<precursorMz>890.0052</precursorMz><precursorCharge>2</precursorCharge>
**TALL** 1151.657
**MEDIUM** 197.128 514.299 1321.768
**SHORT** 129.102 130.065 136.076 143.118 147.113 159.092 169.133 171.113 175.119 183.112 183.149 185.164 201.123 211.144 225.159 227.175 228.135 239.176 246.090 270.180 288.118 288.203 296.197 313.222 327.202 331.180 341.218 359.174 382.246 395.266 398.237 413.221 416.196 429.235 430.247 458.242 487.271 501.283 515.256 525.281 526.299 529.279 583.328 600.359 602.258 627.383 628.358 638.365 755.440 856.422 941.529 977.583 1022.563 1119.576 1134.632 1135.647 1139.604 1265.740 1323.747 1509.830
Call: VAVGMGIPLWQIPEIR
Certainty: weak
Not ruled out: VAVGMGIPLWQIPELR - weak
Leucine and isoleucine cannot be told apart here.
Peak identities (top candidate): 143.118 = a2+; 159.092 = immonium W; 171.113 = b2+; 175.119 = y1+; 183.149 = int. IP-CO; 211.144 = int. IP; 228.135 = int. AVG; 246.090 = int. GMG; 270.180 = b3+; 288.203 = y2+; 327.202 = b4+; 359.174 = int. AVGM; 430.247 = a5+; 458.242 = b5+; 514.299 = y4+; 525.281 = int. PLWQ; 627.383 = y5+; 638.365 = int. PLWQI; 755.440 = y6+; 941.529 = y7+; 1151.657 = y9+; 1321.768 = y11+; 1509.830 = y13+

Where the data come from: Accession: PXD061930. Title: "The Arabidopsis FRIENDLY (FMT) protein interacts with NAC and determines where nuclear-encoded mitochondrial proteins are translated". Species of origin: Arabidopsis thaliana. Experimental condition: material: seedlings; time: 8 days growth, 6 h biotin labelling; medium: liquid medium; extract: streptavidin-purified biotinylated proteins, on-bead trypsin digest. The protease used was trypsin. Tandem mass spectra were obtained on Q Exactive Plus.